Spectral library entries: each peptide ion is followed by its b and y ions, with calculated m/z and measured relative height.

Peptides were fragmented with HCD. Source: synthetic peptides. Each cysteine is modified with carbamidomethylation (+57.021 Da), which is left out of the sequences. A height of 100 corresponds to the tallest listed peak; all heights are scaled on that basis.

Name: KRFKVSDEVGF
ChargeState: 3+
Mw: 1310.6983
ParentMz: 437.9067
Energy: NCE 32
data:
- [166.086, 100, "y1"]
- [223.108, 40, "y2"]
- [285.203, 2, "b2"]
- [330.221, 3, "b5(2+)"]
- [373.737, 3, "b6(2+)"]
- [431.251, 17, "b7(2+)"]
- [432.272, 3, "b3"]
- [495.772, 32, "b8(2+)"]
- [545.306, 7, "b9(2+)"]
- [560.367, 4, "b4"]
- [573.817, 6, "b10(2+)"]
- [659.435, 7, "b5"]
- [746.467, 3, "b6"]
- [861.494, 6, "b7"]
- [990.537, 6, "b8"]

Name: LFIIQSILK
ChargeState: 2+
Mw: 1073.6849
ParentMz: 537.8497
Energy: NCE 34
data:
- [147.113, 5, "y1"]
- [260.197, 7, "y2"]
- [261.160, 61, "b2"]
- [373.281, 4, "y3"]
- [374.244, 9, "b3"]
- [407.773, 2, "y7(2+)"]
- [460.313, 15, "y4"]
- [588.372, 28, "y5"]
- [701.456, 68, "y6"]
- [814.540, 100, "y7"]
- [961.608, 24, "y8"]

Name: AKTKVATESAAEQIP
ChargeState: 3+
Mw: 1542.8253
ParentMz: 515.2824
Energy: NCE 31
data:
- [116.071, 100, "y1"]
- [200.139, 6, "b2"]
- [229.155, 6, "y2"]
- [301.187, 1, "b3"]
- [429.282, 3, "b4"]
- [458.759, 3, "b9(2+)"]
- [494.277, 15, "b10(2+)"]
- [528.350, 5, "b5"]
- [529.796, 23, "b11(2+)"]
- [594.317, 27, "b12(2+)"]
- [599.388, 6, "b6"]
- [658.346, 21, "b13(2+)"]
- [700.435, 3, "b7"]
- [714.888, 4, "b14(2+)"]
- [829.478, 5, "b8"]
- [916.510, 3, "b9"]
- [987.547, 9, "b10"]
- [1058.584, 10, "b11"]
- [1187.627, 9, "b12"]
- [1315.685, 6, "b13"]

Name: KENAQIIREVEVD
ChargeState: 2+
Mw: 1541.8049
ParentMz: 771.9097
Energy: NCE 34
data:
- [134.045, 16, "y1"]
- [233.113, 25, "y2"]
- [258.145, 24, "b2"]
- [362.156, 3, "y3"]
- [372.188, 13, "b3"]
- [399.229, 5, "b7(2+)"]
- [443.225, 11, "b4"]
- [477.280, 11, "b8(2+)"]
- [541.801, 49, "b9(2+)"]
- [571.283, 10, "b5"]
- [591.336, 40, "b10(2+)"]
- [655.857, 100, "b11(2+)"]
- [684.367, 14, "b6"]
- [705.391, 22, "b12(2+)"]
- [746.368, 37, "y6"]
- [797.452, 11, "b7"]
- [859.452, 48, "y7"]
- [953.553, 6, "b8"]
- [972.536, 48, "y8"]
- [1082.595, 17, "b9"]
- [1100.595, 43, "y9"]
- [1171.632, 40, "y10"]
- [1181.664, 10, "b10"]
- [1285.675, 59, "y11"]
- [1310.706, 16, "b11"]
- [1414.717, 19, "y12"]

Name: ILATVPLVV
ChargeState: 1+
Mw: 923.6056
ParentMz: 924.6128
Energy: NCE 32
data:
- [217.155, 21, "y2"]
- [227.175, 22, "b2"]
- [298.213, 12, "b3"]
- [330.239, 3, "y3"]
- [399.260, 18, "b4"]
- [427.292, 100, "y4"]
- [498.329, 10, "b5"]
- [526.360, 6, "y5"]
- [595.381, 3, "b6"]
- [708.465, 3, "b7"]

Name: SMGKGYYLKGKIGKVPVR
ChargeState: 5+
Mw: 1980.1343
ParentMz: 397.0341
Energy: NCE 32
data:
- [175.119, 21, "y1"]
- [186.124, 50, "y3(2+)"]
- [219.080, 3, "b2"]
- [235.658, 1, "y4(2+)"]
- [274.187, 14, "y2"]
- [328.216, 2, "y6(2+)"]
- [371.240, 100, "y3"]
- [384.758, 2, "y7(2+)"]
- [398.940, 1, "y11(3+)"]
- [448.806, 2, "y8(2+)"]
- [453.294, 5, "y12(3+)"]
- [470.309, 14, "y4"]
- [477.316, 10, "y9(2+)"]
- [526.656, 10, "y14(3+)"]
- [541.364, 14, "y10(2+)"]
- [588.361, 6, "y16(3+)"]
- [597.906, 6, "y11(2+)"]
- [598.404, 6, "y5"]
- [655.425, 10, "y6"]
- [679.438, 4, "y12(2+)"]
- [768.509, 5, "y7"]
- [789.480, 3, "y14(2+)"]
- [953.625, 2, "y9"]

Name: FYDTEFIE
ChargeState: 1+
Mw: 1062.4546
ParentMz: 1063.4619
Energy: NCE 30
data:
- [261.145, 4, "y2"]
- [311.139, 12, "b2"]
- [408.213, 14, "y3"]
- [426.166, 42, "b3"]
- [527.214, 25, "b4"]
- [537.255, 7, "y4"]
- [656.256, 82, "b5"]
- [753.330, 17, "y6"]
- [803.325, 100, "b6"]
- [916.393, 54, "y7"]

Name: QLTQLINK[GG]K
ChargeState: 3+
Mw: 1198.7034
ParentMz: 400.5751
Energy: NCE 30
data:
- [147.113, 19, "y1"]
- [242.150, 16, "b2"]
- [252.150, 3, "y3(2+)"]
- [343.198, 21, "b3"]
- [389.251, 36, "y2"]
- [471.256, 31, "b4"]
- [503.294, 100, "y3"]
- [584.340, 18, "b5"]
- [616.378, 30, "y4"]
- [729.462, 13, "y5"]

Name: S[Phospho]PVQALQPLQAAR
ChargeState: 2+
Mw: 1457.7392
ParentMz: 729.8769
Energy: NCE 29
data:
- [175.119, 8, "y1"]
- [246.156, 3, "y2"]
- [317.193, 7, "y3"]
- [364.127, 42, "b3"]
- [445.252, 7, "y4"]
- [492.185, 10, "b4"]
- [548.317, 3, "y10(2+)"]
- [563.223, 11, "b5"]
- [646.378, 3, "y12(2+)"]
- [655.389, 83, "y6"]
- [783.447, 44, "y7"]
- [804.365, 4, "b7"]
- [896.531, 38, "y8"]
- [967.568, 63, "y9"]
- [1095.627, 100, "y10"]

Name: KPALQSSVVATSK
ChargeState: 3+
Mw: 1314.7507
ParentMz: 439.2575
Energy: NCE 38
data:
- [147.113, 44, "y1"]
- [226.155, 22, "b2"]
- [234.145, 88, "y2"]
- [253.153, 3, "y5(2+)"]
- [269.671, 8, "b5(2+)"]
- [297.192, 36, "b3"]
- [313.187, 7, "b6(2+)"]
- [335.193, 82, "y3"]
- [406.230, 100, "y4"]
- [410.276, 66, "b4"]
- [505.298, 94, "y5"]
- [538.335, 21, "b5"]
- [604.366, 28, "y6"]
- [625.367, 13, "b6"]
- [691.398, 9, "y7"]
- [712.399, 27, "b7"]
- [778.430, 10, "y8"]
- [811.467, 13, "b8"]